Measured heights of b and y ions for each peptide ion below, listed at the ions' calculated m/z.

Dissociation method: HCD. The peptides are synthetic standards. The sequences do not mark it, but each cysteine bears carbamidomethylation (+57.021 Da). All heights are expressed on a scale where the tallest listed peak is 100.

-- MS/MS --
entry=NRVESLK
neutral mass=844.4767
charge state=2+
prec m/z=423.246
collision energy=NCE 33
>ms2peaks
m/z 147.113 intensidad 84 y_1
m/z 250.135 intensidad 2 b_4^2+
m/z 260.197 intensidad 10 y_2
m/z 271.151 intensidad 7 b_2
m/z 293.651 intensidad 5 b_5^2+
m/z 347.229 intensidad 11 y_3
m/z 366.224 intensidad 2 y_6^2+
m/z 370.220 intensidad 5 b_3
m/z 476.271 intensidad 3 y_4
m/z 499.262 intensidad 38 b_4
m/z 575.340 intensidad 6 y_5
m/z 586.294 intensidad 100 b_5
m/z 699.378 intensidad 49 b_6

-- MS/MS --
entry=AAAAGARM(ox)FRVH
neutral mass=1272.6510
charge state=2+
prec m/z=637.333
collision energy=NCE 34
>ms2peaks
m/z 143.081 intensidad 35 b_2
m/z 156.077 intensidad 63 y_1
m/z 214.119 intensidad 45 b_3
m/z 255.145 intensidad 20 y_2
m/z 285.156 intensidad 8 b_4
m/z 342.177 intensidad 8 b_5
m/z 411.246 intensidad 7 y_3
m/z 413.214 intensidad 4 b_6
m/z 495.259 intensidad 2 y_8^2+
m/z 510.264 intensidad 26 b_10^2+
m/z 558.315 intensidad 13 y_4
m/z 559.798 intensidad 9 b_11^2+
m/z 569.315 intensidad 100 b_7
m/z 705.350 intensidad 3 y_5
m/z 716.351 intensidad 2 b_8
m/z 863.419 intensidad 1 b_9

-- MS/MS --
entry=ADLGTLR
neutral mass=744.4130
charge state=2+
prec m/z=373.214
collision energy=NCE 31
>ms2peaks
m/z 175.119 intensidad 21 y_1
m/z 187.071 intensidad 18 b_2
m/z 288.203 intensidad 6 y_2
m/z 389.251 intensidad 13 y_3
m/z 446.272 intensidad 100 y_4
m/z 559.356 intensidad 58 y_5
m/z 674.383 intensidad 17 y_6

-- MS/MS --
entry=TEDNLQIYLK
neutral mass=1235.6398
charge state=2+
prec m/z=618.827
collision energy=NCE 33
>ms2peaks
m/z 147.113 intensidad 50 y_1
m/z 231.098 intensidad 79 b_2
m/z 260.197 intensidad 38 y_2
m/z 346.124 intensidad 20 b_3
m/z 423.260 intensidad 71 y_3
m/z 460.167 intensidad 9 b_4
m/z 536.344 intensidad 40 y_4
m/z 573.251 intensidad 10 b_5
m/z 664.403 intensidad 41 y_5
m/z 701.310 intensidad 3 b_6
m/z 777.487 intensidad 23 y_6
m/z 814.394 intensidad 3 b_7
m/z 891.530 intensidad 26 y_7
m/z 1006.557 intensidad 100 y_8
m/z 1090.542 intensidad 4 b_9
m/z 1135.599 intensidad 8 y_9

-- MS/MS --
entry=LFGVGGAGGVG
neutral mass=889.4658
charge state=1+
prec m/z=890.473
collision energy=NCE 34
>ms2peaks
m/z 175.108 intensidad 9 y_2
m/z 232.129 intensidad 6 y_3
m/z 261.160 intensidad 55 b_2
m/z 289.151 intensidad 12 y_4
m/z 318.181 intensidad 100 b_3
m/z 360.188 intensidad 6 y_5
m/z 417.209 intensidad 4 y_6
m/z 417.250 intensidad 3 b_4
m/z 474.231 intensidad 15 y_7
m/z 531.293 intensidad 4 b_6
m/z 573.299 intensidad 4 y_8
m/z 602.330 intensidad 5 b_7
m/z 630.321 intensidad 5 y_9
m/z 659.351 intensidad 3 b_8
m/z 716.373 intensidad 5 b_9
m/z 777.389 intensidad 2 y_10
m/z 815.441 intensidad 2 b_10

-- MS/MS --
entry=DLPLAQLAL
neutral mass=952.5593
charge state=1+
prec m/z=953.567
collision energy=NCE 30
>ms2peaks
m/z 132.102 intensidad 2 y_1
m/z 203.139 intensidad 12 y_2
m/z 229.118 intensidad 18 b_2
m/z 316.223 intensidad 8 y_3
m/z 326.171 intensidad 95 b_3
m/z 439.255 intensidad 65 b_4
m/z 444.282 intensidad 12 y_4
m/z 510.292 intensidad 100 b_5
m/z 515.319 intensidad 5 y_5
m/z 638.351 intensidad 100 b_6
m/z 725.456 intensidad 48 y_7
m/z 751.435 intensidad 50 b_7
m/z 822.472 intensidad 20 b_8

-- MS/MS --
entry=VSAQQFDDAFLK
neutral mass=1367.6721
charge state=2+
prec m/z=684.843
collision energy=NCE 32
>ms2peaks
m/z 147.113 intensidad 92 y_1
m/z 187.108 intensidad 32 b_2
m/z 258.145 intensidad 29 b_3
m/z 260.197 intensidad 86 y_2
m/z 386.203 intensidad 15 b_4
m/z 407.265 intensidad 21 y_3
m/z 593.329 intensidad 34 y_5
m/z 708.356 intensidad 36 y_6
m/z 855.425 intensidad 100 y_7
m/z 983.483 intensidad 59 y_8
m/z 1111.542 intensidad 17 y_9
m/z 1182.579 intensidad 21 y_10
m/z 1269.611 intensidad 14 y_11